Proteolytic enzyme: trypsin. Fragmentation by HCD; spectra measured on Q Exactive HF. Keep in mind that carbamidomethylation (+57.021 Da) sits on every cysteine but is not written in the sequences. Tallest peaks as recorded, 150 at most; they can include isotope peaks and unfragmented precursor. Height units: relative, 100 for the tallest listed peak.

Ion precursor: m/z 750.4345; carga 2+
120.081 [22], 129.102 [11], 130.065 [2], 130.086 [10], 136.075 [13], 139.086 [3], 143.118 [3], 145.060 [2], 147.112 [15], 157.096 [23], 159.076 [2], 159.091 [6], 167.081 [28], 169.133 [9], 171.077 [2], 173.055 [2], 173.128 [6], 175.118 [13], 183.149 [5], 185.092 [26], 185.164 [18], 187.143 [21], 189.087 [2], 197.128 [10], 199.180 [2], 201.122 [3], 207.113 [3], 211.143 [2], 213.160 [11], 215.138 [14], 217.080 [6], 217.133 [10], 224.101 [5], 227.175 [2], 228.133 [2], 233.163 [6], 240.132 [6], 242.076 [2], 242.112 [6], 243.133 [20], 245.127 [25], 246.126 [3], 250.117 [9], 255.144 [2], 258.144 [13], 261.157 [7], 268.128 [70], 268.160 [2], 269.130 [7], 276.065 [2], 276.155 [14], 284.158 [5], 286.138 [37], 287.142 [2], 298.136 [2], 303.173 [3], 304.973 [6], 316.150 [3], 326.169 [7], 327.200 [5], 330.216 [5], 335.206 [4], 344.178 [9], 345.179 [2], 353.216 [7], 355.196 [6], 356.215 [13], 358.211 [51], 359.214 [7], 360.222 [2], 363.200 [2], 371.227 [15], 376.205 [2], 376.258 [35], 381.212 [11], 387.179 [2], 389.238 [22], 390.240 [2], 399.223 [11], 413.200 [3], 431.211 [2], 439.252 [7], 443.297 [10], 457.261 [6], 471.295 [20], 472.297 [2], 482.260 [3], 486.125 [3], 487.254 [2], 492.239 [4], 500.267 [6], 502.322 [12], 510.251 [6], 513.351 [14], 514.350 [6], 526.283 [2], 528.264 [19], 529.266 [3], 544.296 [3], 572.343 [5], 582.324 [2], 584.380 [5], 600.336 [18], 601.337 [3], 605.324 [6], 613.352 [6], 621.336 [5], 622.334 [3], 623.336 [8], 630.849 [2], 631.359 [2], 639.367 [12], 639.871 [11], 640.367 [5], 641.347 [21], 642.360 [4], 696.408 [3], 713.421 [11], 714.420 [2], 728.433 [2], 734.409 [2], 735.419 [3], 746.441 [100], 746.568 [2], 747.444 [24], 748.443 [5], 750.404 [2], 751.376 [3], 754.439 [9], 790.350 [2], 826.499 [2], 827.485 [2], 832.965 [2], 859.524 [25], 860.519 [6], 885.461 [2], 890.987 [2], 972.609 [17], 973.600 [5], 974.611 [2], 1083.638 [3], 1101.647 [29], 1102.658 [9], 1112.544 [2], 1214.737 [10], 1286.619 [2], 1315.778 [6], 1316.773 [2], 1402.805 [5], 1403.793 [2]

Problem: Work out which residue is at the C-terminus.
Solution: That is lysine (K).

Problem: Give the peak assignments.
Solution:
147.112	y1
276.155	y2
389.238	y3
502.322	y4
746.441	y6
859.524	y7
972.609	y8
1101.647	y9
1214.737	y10
1315.778	y11
1402.805	y12
185.092	b2
286.138	b3
399.223	b4
528.264	b5
641.347	b6
129.102	y1-H2O
130.086	y1-NH3
371.227	y3-H2O
728.433	y6-H2O
1083.638	y9-H2O
167.081	b2-H2O
268.128	b3-H2O
381.212	b4-H2O
510.251	b5-H2O
623.336	b6-H2O
157.096	a2
258.144	a3
500.267	a5
613.352	a6
171.077	ST-H2O internal
183.149	IP-CO internal
187.143	TI-CO internal
189.087	ST internal
197.128	TI-H2O internal
199.180	LI-CO internal
211.143	IP internal
215.138	TI internal
217.133	PF-CO internal
227.175	LI internal
233.163	FI-CO internal
243.133	IE internal
245.127	PF internal
261.157	FI internal
326.169	TIE-H2O internal
344.178	TIE internal
356.215	IEL internal
358.211	IPF internal
431.211	STIE internal
457.261	TIEL internal
471.295	LIPF internal
600.336	PFIIE internal
120.081	Imm-F
269.130	b3-H2O isotope
287.142	b3 isotope
345.179	TIE internal isotope
359.214	IPF internal isotope
390.240	y3 isotope
472.297	LIPF internal isotope
529.266	b5 isotope
601.337	PFIIE internal isotope
747.444	y6 isotope
748.443	y6 2nd isotope
1102.658	y9 isotope
1316.773	y11 isotope

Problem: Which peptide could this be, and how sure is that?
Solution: PSTIELIPFIIEK, 99%